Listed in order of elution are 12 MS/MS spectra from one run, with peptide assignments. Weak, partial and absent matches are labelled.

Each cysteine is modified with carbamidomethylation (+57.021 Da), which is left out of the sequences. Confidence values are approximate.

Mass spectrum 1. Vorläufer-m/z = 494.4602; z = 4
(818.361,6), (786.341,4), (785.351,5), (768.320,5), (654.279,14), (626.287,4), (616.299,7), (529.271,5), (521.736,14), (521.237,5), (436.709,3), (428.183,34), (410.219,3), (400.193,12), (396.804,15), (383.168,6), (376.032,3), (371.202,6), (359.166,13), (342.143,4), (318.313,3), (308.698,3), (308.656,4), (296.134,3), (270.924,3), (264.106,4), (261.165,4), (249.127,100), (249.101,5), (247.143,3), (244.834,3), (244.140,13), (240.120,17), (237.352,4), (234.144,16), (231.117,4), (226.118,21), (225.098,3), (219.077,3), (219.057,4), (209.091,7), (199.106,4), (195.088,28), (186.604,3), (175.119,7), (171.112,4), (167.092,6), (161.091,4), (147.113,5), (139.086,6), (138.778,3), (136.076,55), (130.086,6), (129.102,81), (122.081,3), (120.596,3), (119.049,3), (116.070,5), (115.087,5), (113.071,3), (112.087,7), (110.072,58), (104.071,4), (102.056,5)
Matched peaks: 147.113 [y1], 234.144 [y2], 371.202 [y3], 529.271 [y5], 616.299 [y6], 308.656 [y6²⁺], 818.361 [y8], 244.140 [b2], 359.166 [b3], 129.102 [y1-H2O], 130.086 [y1-NH3], 342.143 [b3-NH3], 428.183 [b4-H3PO4], 654.279 [b6-H3PO4], 768.320 [b7-H3PO4], 296.134 [int TGH], 383.168 [int STGH], 102.056 [imm. E], 110.072 [imm. H], 112.087 [imm. R-NH3], 136.076 [imm. Y]
Peptide candidates:
1) RSDS[Phospho]PENKYSDSTGHSK: firm

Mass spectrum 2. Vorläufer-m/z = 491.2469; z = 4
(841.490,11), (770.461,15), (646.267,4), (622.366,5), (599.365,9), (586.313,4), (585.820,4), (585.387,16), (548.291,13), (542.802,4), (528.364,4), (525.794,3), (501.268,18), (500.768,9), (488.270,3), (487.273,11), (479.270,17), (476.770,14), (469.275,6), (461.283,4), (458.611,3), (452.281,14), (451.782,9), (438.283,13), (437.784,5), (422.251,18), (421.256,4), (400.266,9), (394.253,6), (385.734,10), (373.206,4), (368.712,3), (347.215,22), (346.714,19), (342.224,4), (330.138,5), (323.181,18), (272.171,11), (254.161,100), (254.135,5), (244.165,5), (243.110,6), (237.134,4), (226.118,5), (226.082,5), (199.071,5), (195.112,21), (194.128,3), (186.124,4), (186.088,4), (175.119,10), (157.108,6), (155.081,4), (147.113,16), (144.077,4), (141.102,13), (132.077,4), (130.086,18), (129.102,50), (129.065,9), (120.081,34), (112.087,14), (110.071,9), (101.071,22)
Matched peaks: 147.113 [y1], 244.165 [y2], 400.266 [y3], 528.364 [y4], 585.387 [y5], 770.461 [y7], 385.734 [y7²⁺], 841.490 [y8], 421.256 [y8²⁺], 585.820 [y11²⁺], 254.161 [b2], 129.102 [y1-H2O], 130.086 [y1-NH3], 476.770 [y9-NH3²⁺], 237.134 [b2-NH3], 323.181 [b3-H3PO4], 422.251 [b4-H3PO4], 479.270 [b5-H3PO4], 646.267 [b6-H2O], 243.110 [int GQG], 330.138 [int QSN], 342.224 [int GKR], 101.071 [imm. Q], 112.087 [imm. R-NH3]
Peptide candidates:
1) RPS[Phospho]VGSQSNQAGQGKRPK: firm

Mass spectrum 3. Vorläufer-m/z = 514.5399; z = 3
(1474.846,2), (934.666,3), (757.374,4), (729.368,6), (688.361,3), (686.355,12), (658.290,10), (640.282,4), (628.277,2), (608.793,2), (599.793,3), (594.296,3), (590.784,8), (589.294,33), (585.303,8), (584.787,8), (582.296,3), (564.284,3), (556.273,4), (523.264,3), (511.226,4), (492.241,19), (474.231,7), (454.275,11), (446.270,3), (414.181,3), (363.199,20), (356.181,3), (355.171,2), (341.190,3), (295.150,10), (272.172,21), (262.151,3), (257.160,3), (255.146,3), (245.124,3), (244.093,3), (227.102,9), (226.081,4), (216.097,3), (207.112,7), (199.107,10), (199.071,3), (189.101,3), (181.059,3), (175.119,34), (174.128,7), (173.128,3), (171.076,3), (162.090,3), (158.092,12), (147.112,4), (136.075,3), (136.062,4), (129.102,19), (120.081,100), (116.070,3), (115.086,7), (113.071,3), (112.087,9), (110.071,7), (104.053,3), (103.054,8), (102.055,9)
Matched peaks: 175.119 [y1], 262.151 [y2], 363.199 [y3], 492.241 [y4], 589.294 [y5], 295.150 [y5²⁺], 688.361 [y6], 158.092 [y1-NH3], 245.124 [y2-NH3], 474.231 [y4-H2O], 199.107 [int PE-CO], 227.102 [int PE], 102.055 [imm. E], 112.087 [imm. R-NH3], 120.081 [imm. F]
Peptide candidates:
1) FS[Phospho]SRES[Phospho]VPETSR: tentative
2) FSS[Phospho]RES[Phospho]VPETSR: tentative
3) FS[Phospho]S[Phospho]RESVPETSR: speculative
The fragments leave the site open.

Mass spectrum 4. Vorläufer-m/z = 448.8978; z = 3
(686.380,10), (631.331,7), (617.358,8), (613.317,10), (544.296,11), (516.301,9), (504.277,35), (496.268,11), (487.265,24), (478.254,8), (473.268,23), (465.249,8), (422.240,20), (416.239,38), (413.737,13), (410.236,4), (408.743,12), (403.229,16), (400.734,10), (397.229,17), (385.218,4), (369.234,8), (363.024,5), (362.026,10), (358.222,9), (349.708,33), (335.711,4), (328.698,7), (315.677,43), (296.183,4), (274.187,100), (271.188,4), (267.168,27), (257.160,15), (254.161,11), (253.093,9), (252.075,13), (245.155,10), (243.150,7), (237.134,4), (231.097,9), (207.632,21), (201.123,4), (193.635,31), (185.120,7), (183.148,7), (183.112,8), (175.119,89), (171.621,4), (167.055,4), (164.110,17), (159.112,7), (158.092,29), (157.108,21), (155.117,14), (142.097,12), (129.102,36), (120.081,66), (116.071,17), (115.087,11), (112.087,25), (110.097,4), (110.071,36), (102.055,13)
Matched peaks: 175.119 [y1], 274.187 [y2], 403.229 [y3], 504.277 [y4], 617.358 [y5], 157.108 [b2²⁺], 207.632 [b3²⁺], 158.092 [y1-NH3], 257.160 [y2-NH3], 385.218 [y3-H2O], 686.380 [y6-H3PO4], 296.183 [b2-NH3], 397.229 [b3-NH3], 544.296 [b4-NH3], 315.677 [b5-H3PO4²⁺], 487.265 [b8-H3PO4²⁺], 416.239 [precursor-H3PO4³⁺], 231.097 [int TE], 102.055 [imm. E], 112.087 [imm. R-NH3], 120.081 [imm. F]
Peptide candidates:
1) RRTFS[Phospho]LTEVR: firm

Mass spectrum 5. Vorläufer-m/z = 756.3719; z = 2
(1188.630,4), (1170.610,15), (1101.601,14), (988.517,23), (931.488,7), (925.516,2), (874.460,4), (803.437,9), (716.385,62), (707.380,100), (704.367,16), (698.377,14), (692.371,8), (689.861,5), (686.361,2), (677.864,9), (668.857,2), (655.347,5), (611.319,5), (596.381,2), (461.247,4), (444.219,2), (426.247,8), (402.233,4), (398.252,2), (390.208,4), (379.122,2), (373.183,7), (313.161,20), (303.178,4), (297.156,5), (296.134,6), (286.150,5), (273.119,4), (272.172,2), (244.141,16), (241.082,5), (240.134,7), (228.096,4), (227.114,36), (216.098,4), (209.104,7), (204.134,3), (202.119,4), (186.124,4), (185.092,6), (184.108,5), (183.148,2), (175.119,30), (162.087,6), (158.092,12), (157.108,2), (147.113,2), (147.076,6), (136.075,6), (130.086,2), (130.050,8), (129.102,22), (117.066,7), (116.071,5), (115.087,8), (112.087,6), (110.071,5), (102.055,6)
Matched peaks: 175.119 [y1], 303.178 [y3], 390.208 [y4], 461.247 [y5], 704.367 [y8], 803.437 [y9], 931.488 [y11], 988.517 [y12], 1101.601 [y13], 244.141 [b2], 157.108 [y1-H2O], 158.092 [y1-NH3], 286.150 [y3-NH3], 373.183 [y4-NH3], 444.219 [y5-NH3], 686.361 [y8-H2O], 227.114 [b2-NH3], 313.161 [b3-H3PO4], 426.247 [b4-H3PO4], 707.380 [precursor-H3PO4²⁺], 216.098 [int ASG], 112.087 [imm. R-NH3]
Peptide candidates:
1) SRS[Phospho]LGGAVGSVASGAR: good

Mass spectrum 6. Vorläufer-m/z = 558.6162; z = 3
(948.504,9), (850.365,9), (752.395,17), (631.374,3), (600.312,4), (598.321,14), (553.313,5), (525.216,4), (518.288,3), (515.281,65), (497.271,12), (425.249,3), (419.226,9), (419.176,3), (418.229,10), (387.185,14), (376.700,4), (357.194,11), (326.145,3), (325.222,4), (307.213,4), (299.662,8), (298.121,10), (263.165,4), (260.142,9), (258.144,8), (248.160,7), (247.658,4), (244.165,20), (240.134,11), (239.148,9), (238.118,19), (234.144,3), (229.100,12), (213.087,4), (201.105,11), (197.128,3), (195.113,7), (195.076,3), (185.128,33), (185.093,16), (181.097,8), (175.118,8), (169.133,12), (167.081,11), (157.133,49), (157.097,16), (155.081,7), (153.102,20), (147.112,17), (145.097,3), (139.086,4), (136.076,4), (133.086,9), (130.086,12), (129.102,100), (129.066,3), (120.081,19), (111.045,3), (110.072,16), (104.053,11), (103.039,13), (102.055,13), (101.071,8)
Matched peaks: 147.112 [y1], 234.144 [y2], 418.229 [y4], 515.281 [y5], 258.144 [y5²⁺], 850.365 [y8], 185.128 [b2], 129.102 [y1-H2O], 130.086 [y1-NH3], 201.105 [y4-NH3²⁺], 497.271 [y5-H2O], 598.321 [y6-H3PO4], 299.662 [y6-H3PO4²⁺], 752.395 [y8-H3PO4], 376.700 [y8-H3PO4²⁺], 157.133 [a2], 244.165 [a3], 155.081 [int PG], 157.097 [int SP-CO], 167.081 [int SP-H2O], 169.133 [int PV-CO], 185.093 [int SP], 195.113 [int PP], 197.128 [int PV], 229.100 [int PM], 260.142 [int MK], 325.222 [int KPV], 357.194 [int PMK], 553.313 [int PMKPV], 104.053 [imm. M]
Peptide candidates:
1) LASPMKPVPGT[Phospho]PPSSK: firm

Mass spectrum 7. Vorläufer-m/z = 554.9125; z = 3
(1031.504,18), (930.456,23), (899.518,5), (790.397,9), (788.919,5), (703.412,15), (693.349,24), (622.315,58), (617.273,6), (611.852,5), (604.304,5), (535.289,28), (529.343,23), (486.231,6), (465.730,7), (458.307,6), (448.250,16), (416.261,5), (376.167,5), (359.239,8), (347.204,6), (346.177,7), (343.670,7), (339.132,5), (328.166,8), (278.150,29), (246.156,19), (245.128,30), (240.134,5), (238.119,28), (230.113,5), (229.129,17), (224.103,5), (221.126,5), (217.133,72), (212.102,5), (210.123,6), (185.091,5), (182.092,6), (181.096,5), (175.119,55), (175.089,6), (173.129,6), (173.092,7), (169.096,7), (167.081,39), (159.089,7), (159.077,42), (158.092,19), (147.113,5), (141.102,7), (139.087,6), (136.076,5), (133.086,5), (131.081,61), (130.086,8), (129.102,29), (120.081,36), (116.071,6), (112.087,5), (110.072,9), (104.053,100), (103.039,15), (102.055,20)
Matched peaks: 175.119 [y1], 246.156 [y2], 347.204 [y3], 448.250 [y4], 535.289 [y5], 622.315 [y6], 693.349 [y7], 790.397 [y8], 159.077 [b2], 158.092 [y1-NH3], 229.129 [y2-NH3], 604.304 [y6-H2O], 930.456 [y10-H3PO4], 465.730 [y10-H3PO4²⁺], 1031.504 [y11-H3PO4], 617.273 [b6-H2O], 131.081 [a2], 141.102 [int PA-CO], 169.096 [int PA], 173.092 [int TA], 217.133 [int PF-CO], 245.128 [int PF], 328.166 [int PFT-H2O], 346.177 [int PFT], 376.167 [int MPF], 104.053 [imm. M], 112.087 [imm. R-NH3], 120.081 [imm. F]
Peptide candidates:
1) SAMPFTAS[Phospho]PASSTTAR: firm

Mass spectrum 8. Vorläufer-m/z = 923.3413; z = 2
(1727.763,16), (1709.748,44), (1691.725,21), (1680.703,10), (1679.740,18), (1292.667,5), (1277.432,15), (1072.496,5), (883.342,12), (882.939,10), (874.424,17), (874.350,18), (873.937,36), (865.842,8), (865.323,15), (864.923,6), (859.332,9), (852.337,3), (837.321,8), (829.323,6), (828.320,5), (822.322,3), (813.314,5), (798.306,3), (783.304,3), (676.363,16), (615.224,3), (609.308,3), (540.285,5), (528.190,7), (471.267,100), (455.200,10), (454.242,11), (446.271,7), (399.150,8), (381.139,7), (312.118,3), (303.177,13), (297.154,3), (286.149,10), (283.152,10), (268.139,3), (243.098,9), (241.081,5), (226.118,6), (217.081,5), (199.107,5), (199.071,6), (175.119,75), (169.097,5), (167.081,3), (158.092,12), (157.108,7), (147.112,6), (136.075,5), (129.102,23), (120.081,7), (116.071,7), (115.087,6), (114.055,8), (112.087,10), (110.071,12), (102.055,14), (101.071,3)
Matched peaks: 175.119 [y1], 303.177 [y2], 471.267 [y4], 157.108 [y1-H2O], 158.092 [y1-NH3], 286.149 [y2-NH3], 454.242 [y4-NH3], 540.285 [y5-H3PO4], 1277.432 [b12-H3PO4], 874.350 [precursor-H3PO4²⁺], 297.154 [int PAQ], 101.071 [imm. Q], 102.055 [imm. E], 112.087 [imm. R-NH3], 120.081 [imm. F]
Peptide candidates:
1) AESS[Phospho]ESFTMASS[Phospho]PAQR: tentative
2) AESSES[Phospho]FTMASS[Phospho]PAQR: speculative
3) AES[Phospho]SESFTMASS[Phospho]PAQR: speculative
The fragments leave the site open.

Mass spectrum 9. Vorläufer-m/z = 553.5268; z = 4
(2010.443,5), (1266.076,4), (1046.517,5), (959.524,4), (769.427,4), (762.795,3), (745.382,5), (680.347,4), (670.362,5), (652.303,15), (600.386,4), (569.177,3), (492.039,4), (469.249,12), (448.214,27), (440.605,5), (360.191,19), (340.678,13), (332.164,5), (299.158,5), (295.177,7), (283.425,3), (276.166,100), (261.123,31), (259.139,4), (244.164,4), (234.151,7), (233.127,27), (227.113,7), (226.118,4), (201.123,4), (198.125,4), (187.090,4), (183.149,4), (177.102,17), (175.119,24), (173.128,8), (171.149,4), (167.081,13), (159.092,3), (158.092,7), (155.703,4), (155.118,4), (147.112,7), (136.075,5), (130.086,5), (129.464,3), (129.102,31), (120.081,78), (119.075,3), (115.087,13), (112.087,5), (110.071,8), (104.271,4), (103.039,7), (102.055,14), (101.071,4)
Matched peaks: 175.119 [y1], 276.166 [y2], 448.214 [y4], 652.303 [y6], 1046.517 [y10], 158.092 [y1-NH3], 259.139 [y2-NH3], 198.125 [b2-H3PO4], 295.177 [b3-H3PO4], 173.128 [int SL-CO], 201.123 [int SL], 102.055 [imm. E], 112.087 [imm. R-NH3], 120.081 [imm. F]
Peptide candidates:
1) KS[Phospho]PSLESLSRPPSLGFGDTR: fair
2) KSPS[Phospho]LESLSRPPSLGFGDTR: speculative
The fragments leave the site open.

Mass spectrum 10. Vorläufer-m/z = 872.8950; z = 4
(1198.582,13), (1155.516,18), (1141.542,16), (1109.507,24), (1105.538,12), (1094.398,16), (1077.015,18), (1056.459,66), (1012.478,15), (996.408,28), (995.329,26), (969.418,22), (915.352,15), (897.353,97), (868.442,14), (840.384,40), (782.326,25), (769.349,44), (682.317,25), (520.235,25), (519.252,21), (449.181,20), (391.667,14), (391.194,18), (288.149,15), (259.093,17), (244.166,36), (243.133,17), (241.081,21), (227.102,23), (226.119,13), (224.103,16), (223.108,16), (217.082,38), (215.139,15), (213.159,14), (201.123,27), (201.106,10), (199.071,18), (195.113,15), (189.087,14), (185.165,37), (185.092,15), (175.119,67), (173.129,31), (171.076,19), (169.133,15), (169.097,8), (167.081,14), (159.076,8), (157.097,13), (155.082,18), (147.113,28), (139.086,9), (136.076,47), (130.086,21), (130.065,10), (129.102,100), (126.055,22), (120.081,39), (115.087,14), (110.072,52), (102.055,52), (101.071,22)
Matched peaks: 175.119 [y1], 391.194 [y3], 519.252 [y4], 682.317 [y5], 769.349 [y6], 840.384 [y7], 969.418 [y8], 1056.459 [y9], 1155.516 [y10], 1077.015 [y19²⁺], 1141.542 [y20²⁺], 288.149 [b2], 995.329 [b7], 1094.398 [b8], 520.235 [b4-H3PO4], 782.326 [b6-H3PO4], 391.667 [b6-H3PO4²⁺], 897.353 [b7-H3PO4], 449.181 [b7-H3PO4²⁺], 1109.507 [b9-H3PO4], 159.076 [int AS], 173.129 [int TV-CO], 185.165 [int VL-CO], 189.087 [int SE-CO], 195.113 [int PP], 199.071 [int SE-H2O], 201.123 [int TV], 213.159 [int VL], 215.139 [int LE-CO], 217.082 [int SE], 241.081 [int EE-H2O], 243.133 [int LE], 259.093 [int EE], 101.071 [imm. Q], 102.055 [imm. E], 120.081 [imm. F], 136.076 [imm. Y]
Peptide candidates:
1) RMYS[Phospho]FDDVLEEGKRPPTMTVSEASYQSER: firm

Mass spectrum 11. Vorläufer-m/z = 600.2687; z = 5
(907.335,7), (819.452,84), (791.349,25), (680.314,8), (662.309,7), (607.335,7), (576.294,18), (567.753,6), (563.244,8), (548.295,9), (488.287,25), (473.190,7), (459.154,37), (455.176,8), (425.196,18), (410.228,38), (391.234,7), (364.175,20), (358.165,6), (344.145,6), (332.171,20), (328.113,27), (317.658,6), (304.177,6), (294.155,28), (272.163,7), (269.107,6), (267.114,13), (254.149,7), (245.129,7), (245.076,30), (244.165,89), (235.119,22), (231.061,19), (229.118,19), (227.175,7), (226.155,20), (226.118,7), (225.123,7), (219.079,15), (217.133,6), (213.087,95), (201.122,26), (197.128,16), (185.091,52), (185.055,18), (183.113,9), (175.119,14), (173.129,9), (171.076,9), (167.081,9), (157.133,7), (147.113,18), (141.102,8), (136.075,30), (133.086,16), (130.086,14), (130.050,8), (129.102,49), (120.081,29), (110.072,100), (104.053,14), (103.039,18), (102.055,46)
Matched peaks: 147.113 [y1], 244.165 [y2], 391.234 [y3], 488.287 [y4], 819.452 [y7], 410.228 [y7²⁺], 294.155 [b3], 425.196 [b4], 907.335 [b8], 130.086 [y1-NH3], 226.155 [y2-H2O], 680.314 [b7-H3PO4], 129.102 [a2], 328.113 [int DPD], 332.171 [int PPH], 344.145 [int LDD], 459.154 [int DPDM], 473.190 [int ELDD], 576.294 [int PPHPF], 102.055 [imm. E], 104.053 [imm. M], 110.072 [imm. H], 120.081 [imm. F]
Peptide candidates:
1) VGHMSS[Phospho]VELDDELLDPDMDPPHPFPK: tentative
2) VGHMS[Phospho]SVELDDELLDPDMDPPHPFPK: tentative
The fragments leave the site open.

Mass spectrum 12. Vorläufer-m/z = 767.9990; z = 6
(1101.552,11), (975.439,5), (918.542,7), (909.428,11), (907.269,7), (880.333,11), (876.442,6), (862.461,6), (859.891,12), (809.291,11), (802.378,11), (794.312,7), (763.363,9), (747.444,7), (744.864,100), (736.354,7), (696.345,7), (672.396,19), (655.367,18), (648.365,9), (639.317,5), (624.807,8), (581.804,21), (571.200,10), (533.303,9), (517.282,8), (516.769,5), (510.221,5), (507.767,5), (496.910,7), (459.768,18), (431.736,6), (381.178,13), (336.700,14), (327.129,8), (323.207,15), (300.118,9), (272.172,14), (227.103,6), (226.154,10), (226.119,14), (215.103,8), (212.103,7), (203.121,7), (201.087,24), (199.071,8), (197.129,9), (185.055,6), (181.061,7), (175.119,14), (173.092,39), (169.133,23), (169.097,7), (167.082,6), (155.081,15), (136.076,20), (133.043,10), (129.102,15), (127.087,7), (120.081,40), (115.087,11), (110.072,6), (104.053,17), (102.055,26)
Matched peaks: 175.119 [y1], 272.172 [y2], 672.396 [y5], 336.700 [y5²⁺], 459.768 [y7²⁺], 517.282 [y8²⁺], 581.804 [y9²⁺], 639.317 [y10²⁺], 696.345 [y11²⁺], 744.864 [y12²⁺], 496.910 [y12³⁺], 802.378 [y13²⁺], 859.891 [y14²⁺], 909.428 [y15²⁺], 201.087 [b2], 655.367 [y5-NH3], 736.354 [y12-NH3²⁺], 173.092 [a2], 169.133 [int PV-CO], 197.129 [int PV], 212.103 [int PN], 215.103 [int VD], 226.154 [int PK], 227.103 [int EP], 323.207 [int PPK], 327.129 [int DPN], 571.200 [int PNDED], 102.055 [imm. E], 104.053 [imm. M], 120.081 [imm. F]
Peptide candidates:
1) AEPPKPEVVDS[Phospho]TES[Phospho]IPVSDEDSDAMVDDPNDEDFVPFRPR: speculative
2) AEPPKPEVVDS[Phospho]TESIPVS[Phospho]DEDSDAMVDDPNDEDFVPFRPR: speculative
3) AEPPKPEVVDS[Phospho]TESIPVSDEDS[Phospho]DAMVDDPNDEDFVPFRPR: speculative
4) AEPPKPEVVDSTES[Phospho]IPVS[Phospho]DEDSDAMVDDPNDEDFVPFRPR: speculative
The fragments leave the site open.

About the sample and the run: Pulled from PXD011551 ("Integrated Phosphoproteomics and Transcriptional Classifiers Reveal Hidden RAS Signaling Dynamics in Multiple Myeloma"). Organism(s): Homo sapiens. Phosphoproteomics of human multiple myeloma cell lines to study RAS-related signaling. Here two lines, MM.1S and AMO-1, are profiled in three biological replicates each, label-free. Sample conditions: health: multiple myeloma; strain: MM.1S; extract: phosphopeptide enrichment (Fe3+-IMAC). Protease used: trypsin. The spectra come from Q Exactive Plus, and fragmentation was by HCD.